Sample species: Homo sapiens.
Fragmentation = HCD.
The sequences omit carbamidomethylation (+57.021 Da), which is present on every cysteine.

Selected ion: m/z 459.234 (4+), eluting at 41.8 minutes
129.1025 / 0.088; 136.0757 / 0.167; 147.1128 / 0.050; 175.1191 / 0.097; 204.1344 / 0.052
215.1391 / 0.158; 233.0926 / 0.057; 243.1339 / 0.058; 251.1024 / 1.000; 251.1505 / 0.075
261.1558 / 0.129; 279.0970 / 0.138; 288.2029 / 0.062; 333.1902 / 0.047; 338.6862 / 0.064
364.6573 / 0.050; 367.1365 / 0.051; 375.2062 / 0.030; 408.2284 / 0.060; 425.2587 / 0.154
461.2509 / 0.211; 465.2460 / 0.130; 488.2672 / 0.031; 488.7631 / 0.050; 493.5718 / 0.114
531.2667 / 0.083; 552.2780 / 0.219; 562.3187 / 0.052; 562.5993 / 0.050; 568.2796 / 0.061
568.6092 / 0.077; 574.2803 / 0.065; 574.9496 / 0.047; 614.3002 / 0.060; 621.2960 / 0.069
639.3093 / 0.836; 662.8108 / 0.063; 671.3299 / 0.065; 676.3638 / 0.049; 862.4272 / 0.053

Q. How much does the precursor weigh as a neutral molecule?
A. First m/z − 1.00728, then × 4: 1832.907 Da.

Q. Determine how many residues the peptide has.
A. 15 residues long.

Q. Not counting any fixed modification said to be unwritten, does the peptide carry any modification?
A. No, none.

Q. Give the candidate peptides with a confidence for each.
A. IELHNHDLGENHHLR
Estimated confidence: 0.99
Could also be: nothing close

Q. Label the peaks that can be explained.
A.
175.1191: y1
215.1391: a2
243.1339: b2
288.2029: y2
338.6862: y5²⁺
367.1365: NHD internal
425.2587: y3
493.5718: y12³⁺
531.2667: y13³⁺
562.3187: y4
574.2803: y14³⁺
614.3002: y10²⁺
662.8108: y11-NH3²⁺
671.3299: y11²⁺
676.3638: y5
862.4272: y7